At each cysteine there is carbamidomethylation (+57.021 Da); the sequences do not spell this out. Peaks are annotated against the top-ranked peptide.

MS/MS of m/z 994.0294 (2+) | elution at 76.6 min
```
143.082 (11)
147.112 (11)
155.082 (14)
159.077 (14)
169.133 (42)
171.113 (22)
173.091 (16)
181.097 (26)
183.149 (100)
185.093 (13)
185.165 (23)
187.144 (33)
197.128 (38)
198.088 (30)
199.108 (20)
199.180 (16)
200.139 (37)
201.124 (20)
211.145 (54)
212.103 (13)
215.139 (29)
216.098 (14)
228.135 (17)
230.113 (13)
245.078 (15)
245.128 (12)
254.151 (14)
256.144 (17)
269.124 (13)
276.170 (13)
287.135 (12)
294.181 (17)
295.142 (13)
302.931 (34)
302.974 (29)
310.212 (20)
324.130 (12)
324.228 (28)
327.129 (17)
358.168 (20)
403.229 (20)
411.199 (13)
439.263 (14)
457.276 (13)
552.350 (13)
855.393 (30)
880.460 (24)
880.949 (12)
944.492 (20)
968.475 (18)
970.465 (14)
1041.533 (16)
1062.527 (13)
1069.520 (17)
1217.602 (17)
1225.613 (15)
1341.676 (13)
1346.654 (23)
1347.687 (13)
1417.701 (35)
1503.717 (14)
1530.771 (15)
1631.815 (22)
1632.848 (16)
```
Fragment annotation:
- 147.112: y1
- 403.229: y4
- 944.492: y9
- 1217.602: y11
- 1346.654: y12
- 1417.701: y13
- 1530.771: y14
- 1631.815: y15
- 880.460: y16++
- 228.135: b2
- 457.276: b4
- 201.124: y2-NH3
- 439.263: b4-H2O
- 552.350: b5-H2O
- 200.139: a2
Top hit: NIKTIAECLADELINAAK
Assignment confidence: 99%
Chemical formula: C85H147N23O29S
Calculated monoisotopic mass: 1986.0456 Da
Precursor mass error: -0.7 ppm
Intensity explained: 23%
Cleavages seen: 9 of 17
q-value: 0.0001
Source protein: Small ribosomal subunit protein uS7 (RPS5, P46782)

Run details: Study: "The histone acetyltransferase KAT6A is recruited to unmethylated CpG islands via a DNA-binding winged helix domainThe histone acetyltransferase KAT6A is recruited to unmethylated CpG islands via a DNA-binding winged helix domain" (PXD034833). Derived from Homo sapiens. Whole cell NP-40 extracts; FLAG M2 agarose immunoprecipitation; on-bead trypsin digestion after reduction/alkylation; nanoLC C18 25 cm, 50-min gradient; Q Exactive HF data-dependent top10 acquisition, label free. Conditions of this sample: strain: HEK293; material: cells; extract: FLAG immunoprecipitation. The enzyme used for digestion was trypsin. Spectra from Q Exactive HF, fragmentation method HCD.